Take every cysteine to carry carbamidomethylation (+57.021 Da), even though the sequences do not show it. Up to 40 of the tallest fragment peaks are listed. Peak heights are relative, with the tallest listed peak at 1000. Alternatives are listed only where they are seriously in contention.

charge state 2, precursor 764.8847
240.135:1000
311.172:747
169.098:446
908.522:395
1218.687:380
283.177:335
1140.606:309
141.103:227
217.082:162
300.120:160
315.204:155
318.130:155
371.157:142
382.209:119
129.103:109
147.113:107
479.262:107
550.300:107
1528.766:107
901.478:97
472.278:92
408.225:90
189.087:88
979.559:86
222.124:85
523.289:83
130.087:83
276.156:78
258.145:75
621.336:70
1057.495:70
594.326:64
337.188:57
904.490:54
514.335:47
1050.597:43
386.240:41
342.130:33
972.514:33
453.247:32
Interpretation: unidentified

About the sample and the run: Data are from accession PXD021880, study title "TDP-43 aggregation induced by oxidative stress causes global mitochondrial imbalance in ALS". Material from Mus musculus was analysed. Protease for the digest: trypsin. Instrument | Q Exactive HF. Fragment m/z values are singly charged equivalents where a charge could be assigned, and as recorded otherwise.